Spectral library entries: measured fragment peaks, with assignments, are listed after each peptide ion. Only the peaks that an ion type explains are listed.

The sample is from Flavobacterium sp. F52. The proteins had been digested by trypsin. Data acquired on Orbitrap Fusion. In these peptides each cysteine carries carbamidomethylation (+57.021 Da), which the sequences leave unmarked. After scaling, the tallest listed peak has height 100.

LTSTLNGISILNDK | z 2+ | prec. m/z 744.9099
284.161 19 b3-H2O
376.183 13 y3
385.208 43 b4-H2O
403.219 26 b4
488.307 15 a5
489.266 39 y4
498.289 22 b5-H2O
516.299 14 b5
628.845 17 y12-H2O++
689.380 100 y6
736.403 21 p-NH3++
802.464 13 y7
859.488 45 y8
973.530 59 y9
Certainty: strong

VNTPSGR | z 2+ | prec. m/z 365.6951
307.153 6 y6-H2O++
307.649 4 y6-NH3++
319.170 10 y3
398.214 4 y4-H2O
399.197 9 y4-NH3
416.224 100 y4
500.250 6 y5-NH3
517.272 53 y5
613.302 13 y6-H2O
614.286 23 y6-NH3
631.313 65 y6
Certainty: very strong

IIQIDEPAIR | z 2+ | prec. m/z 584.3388
355.233 26 b3
439.265 4 y4-NH3
456.291 55 y4
462.250 45 y8-H2O++
471.254 6 y8++
527.794 5 y9++
700.360 78 y6
813.443 90 y7
923.489 5 y8-H2O
924.481 15 y8-NH3
941.503 100 y8
1054.589 6 y9
Certainty: very strong